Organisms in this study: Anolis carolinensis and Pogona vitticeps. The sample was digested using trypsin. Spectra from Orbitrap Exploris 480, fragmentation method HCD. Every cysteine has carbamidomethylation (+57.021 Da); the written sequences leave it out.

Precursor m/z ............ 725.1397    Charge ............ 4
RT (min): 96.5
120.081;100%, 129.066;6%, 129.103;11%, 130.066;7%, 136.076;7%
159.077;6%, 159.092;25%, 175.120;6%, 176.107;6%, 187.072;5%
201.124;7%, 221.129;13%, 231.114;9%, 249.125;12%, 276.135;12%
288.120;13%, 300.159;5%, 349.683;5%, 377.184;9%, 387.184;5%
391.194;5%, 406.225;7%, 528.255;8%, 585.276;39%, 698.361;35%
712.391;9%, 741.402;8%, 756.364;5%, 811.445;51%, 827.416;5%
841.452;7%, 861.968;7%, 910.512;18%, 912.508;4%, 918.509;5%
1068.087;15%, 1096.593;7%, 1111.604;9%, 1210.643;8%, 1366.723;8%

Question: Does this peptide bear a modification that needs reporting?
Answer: No, none.

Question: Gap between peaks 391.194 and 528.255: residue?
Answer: Subtraction gives 137.061, which matches the residue mass of histidine (H) (137.059).

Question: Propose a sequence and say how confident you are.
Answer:
  GAFTGEISPAMIKDIGVNWVILGHSER (confidence 90%)

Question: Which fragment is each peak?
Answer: 120.081 F immonium, 129.066 b2, 159.077 int. TG, 159.092 W immonium, 175.120 y1, 187.072 int. GE, 201.124 int. IS, 221.129 int. FT-CO, 231.114 int. FT-H2O, 249.125 int. FT, 276.135 b3, 288.120 int. TGE, 349.683 y6++, 377.184 b4, 391.194 y3, 406.225 y7++, 528.255 y4, 585.276 y5, 698.361 y6, 712.391 y19+++, 741.402 y20+++, 811.445 y7, 861.968 y15++, 910.512 y8, 918.509 y16++, 1068.087 y19++, 1096.593 y9, 1111.604 y20++, 1210.643 y10, 1366.723 y12